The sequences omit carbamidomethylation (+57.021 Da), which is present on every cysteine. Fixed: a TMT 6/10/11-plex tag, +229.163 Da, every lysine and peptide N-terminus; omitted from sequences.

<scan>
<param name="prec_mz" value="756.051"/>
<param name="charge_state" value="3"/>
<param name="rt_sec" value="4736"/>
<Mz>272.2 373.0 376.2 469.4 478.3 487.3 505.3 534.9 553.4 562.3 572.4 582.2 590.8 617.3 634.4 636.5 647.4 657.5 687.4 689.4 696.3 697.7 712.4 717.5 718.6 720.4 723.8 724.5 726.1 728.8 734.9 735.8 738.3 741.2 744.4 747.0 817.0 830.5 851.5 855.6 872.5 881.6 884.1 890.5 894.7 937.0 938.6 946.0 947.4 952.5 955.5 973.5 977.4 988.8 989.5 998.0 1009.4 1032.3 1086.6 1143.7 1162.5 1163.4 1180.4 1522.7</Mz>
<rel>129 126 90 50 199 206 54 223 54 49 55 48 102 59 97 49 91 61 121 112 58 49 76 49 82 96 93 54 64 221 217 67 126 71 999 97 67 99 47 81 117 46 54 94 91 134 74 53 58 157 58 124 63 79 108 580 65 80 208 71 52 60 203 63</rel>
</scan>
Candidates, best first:
#1 LLSNSQTLGNDM[Oxidation]LM[Oxidation]NTPR [0.99]
Calculated mass: 2265.1296 Da | Share of listed intensity explained: 54% | Backbone bonds with an ion: 11 of 17 | Taxon: Homo sapiens
Peaks accounted for: 272.2 is y2 | 487.3 is y4 | 634.4 is y5 | 1009.4 is y8 | 505.3 is y8++ | 562.3 is y9++ | 1180.4 is y10 | 590.8 is y10++ | 647.4 is y11++ | 697.7 is y12++ | 1522.7 is y13 | 657.5 is b4 | 744.4 is b5 | 872.5 is b6 | 973.5 is b7 | 1086.6 is b8 | 1143.7 is b9 | 572.4 is b9++ | 817.0 is b13++ | 890.5 is b14++ | 947.4 is b15++ | 998.0 is b16++ | 617.3 is y5-NH3 | 553.4 is y9-H2O++ | 1162.5 is y10-H2O | 955.5 is b7-H2O | 881.6 is b14-H2O++ | 938.6 is b15-H2O++ | 989.5 is b16-H2O++ or b16-NH3++

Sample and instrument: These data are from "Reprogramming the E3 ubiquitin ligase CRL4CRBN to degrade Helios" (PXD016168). Sample source (organism): Homo sapiens. Recorded for this sample: run type: fraction series; strain: Jurkat; material: cells; health: T-cell acute lymphoblastic leukemia cell line; time: 4 hours; tmt channels: vehicle (DMSO) x3, ALV1 1 µM, ALV2 1 µM; fraction: 6. The peptides come from proteins digested with trypsin. Spectra were acquired by CID fragmentation; the instrument was Orbitrap Fusion Lumos. Fragment tolerance: 0.5 m/z.